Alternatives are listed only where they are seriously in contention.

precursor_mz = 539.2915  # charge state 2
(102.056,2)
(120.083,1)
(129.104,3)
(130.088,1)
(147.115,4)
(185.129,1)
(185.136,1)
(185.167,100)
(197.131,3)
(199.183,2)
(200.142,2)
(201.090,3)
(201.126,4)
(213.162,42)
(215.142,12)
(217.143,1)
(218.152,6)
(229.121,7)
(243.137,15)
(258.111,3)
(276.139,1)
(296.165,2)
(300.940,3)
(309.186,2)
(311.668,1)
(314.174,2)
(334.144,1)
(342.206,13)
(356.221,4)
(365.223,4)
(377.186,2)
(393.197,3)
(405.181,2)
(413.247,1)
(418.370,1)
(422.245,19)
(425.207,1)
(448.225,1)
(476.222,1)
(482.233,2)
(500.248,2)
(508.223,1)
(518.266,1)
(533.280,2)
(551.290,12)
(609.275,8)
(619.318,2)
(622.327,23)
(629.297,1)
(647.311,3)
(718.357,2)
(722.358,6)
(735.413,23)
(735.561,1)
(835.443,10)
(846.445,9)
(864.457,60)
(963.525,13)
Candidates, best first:
#1 IELITDSMR (probable, 90%)
Modifications: none
Error: +13.8 ppm
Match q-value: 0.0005
Neutral mass: 1076.568 Da
Peak labels: 102.056 = imm(E) | 215.142 = a2 | 243.137 = b2 | 356.221 = b3 | 393.197 = y3 | 508.223 = y4 | 609.275 = y5 | 722.358 = y6 | 835.443 = y7
Probably co-isolated: IVELAEGFAK, charge 2, m/z 538.81; its peaks: 147.115 = y1 | 213.162 = b2 | 218.152 = y2 | 342.206 = b3 | 365.223 = y3 | 422.245 = y4 | 551.290 = y5 | 622.327 = y6 | 735.413 = y7 | 864.457 = y8 | 963.525 = y9

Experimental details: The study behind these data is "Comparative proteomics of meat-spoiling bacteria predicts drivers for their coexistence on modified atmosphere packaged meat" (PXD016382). Sample details: material: bacterial cells; medium: meat simulation medium; time: exponential growth phase. The protease used was trypsin. The instrument in this experiment was Q Exactive HF-X; ions were fragmented by HCD.